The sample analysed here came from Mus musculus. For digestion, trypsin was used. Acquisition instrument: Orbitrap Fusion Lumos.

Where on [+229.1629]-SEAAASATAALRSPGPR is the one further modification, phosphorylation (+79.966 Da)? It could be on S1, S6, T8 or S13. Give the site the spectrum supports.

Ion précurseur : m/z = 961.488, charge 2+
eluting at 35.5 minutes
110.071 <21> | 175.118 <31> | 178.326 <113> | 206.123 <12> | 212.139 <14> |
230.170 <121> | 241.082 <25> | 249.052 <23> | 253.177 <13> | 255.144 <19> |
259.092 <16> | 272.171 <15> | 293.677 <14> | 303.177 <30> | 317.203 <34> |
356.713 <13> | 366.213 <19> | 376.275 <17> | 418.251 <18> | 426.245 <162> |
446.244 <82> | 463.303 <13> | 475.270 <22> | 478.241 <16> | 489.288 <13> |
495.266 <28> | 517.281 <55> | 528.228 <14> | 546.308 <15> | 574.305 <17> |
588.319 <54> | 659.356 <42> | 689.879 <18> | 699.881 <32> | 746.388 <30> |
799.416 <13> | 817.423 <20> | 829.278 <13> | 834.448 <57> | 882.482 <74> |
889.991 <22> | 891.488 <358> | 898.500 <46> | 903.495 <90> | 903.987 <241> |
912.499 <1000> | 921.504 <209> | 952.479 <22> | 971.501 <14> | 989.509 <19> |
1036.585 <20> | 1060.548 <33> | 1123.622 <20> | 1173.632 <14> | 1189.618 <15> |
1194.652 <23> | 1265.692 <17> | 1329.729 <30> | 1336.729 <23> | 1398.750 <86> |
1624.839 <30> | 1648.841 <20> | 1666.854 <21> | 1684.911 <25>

Assigned site S13: [+229.1629]-SEAAASATAALRS[+79.9663]PGPR. Judged by b9 at 989.509, b10 at 1060.548 and b12 at 1329.729, the fit is to S13 and not to T8. There is a fit between b6 at 746.388, b10 at 1060.548 and b12 at 1329.729 and S13, and none between b6 at 746.388, b10 at 1060.548 and b12 at 1329.729 and S6. The evidence from b2 at 446.244, b3 at 517.281 and b4 at 588.319 fits S13 and not S1.

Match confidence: very high, 99%
Annotated peaks: 175.118 (y1) | 230.170 (intact tag) | 255.144 (y2-17) | 272.171 (y2) | 317.203 (b1) | 418.251 (a2) | 426.245 (y4) | 446.244 (b2) | 489.288 (a3) | 495.266 (y5-98) | 517.281 (b3) | 588.319 (b4) | 659.356 (b5) | 689.879 (y15-98^2) | 699.881 (b13-98^2) | 746.388 (b6) | 799.416 (b7-18) | 817.423 (b7) | 912.499 (precursor-98^2) | 952.479 (precursor-18^2) | 971.501 (b9-18) | 989.509 (b9) | 1060.548 (b10) | 1173.632 (b11) | 1329.729 (b12) | 1398.750 (b13-98)